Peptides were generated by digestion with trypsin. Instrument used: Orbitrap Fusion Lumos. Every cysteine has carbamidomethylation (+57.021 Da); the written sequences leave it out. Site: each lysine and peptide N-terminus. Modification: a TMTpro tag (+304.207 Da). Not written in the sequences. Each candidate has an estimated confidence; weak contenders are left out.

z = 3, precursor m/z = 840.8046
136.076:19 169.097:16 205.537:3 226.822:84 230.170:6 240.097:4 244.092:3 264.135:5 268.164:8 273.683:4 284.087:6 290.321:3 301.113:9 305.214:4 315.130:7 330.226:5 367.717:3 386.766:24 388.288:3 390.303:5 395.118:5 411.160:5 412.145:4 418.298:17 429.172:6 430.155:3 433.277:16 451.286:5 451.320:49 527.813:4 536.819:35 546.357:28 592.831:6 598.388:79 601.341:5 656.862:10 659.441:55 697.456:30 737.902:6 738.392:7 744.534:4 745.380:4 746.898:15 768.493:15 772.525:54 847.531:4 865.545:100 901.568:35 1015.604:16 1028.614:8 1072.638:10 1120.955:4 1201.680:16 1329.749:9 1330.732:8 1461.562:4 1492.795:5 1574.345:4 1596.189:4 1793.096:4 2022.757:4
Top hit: IQLLENGEQYYPAVFK, very high
Modifications: only the fixed ones
Chemical formula: C106[13C]14H184N22[15N]4O32
Calculated mass: 2519.3921 Da
Precursor error: -0.1 ppm
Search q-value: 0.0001
Residues the ladder does not order: Q9-Y10
Fragment ions: [(136.076, "Imm-Y"), (169.097, "PA internal"), (244.092, "EN internal"), (268.164, "PAV internal"), (301.113, "ENG internal"), (305.214, "tag ion"), (315.130, "GEQ internal"), (390.303, "a1"), (418.298, "b1"), (429.172, "NGEQ internal"), (430.155, "ENGE internal"), (433.277, "y5^2"), (451.320, "y1"), (546.357, "b2"), (598.388, "y2"), (659.441, "b3"), (697.456, "y3"), (744.534, "a4"), (768.493, "y4"), (772.525, "b4"), (865.545, "y5"), (901.568, "b5"), (1015.604, "b6"), (1028.614, "y6"), (1072.638, "b7"), (1201.680, "b8"), (1492.795, "b10")]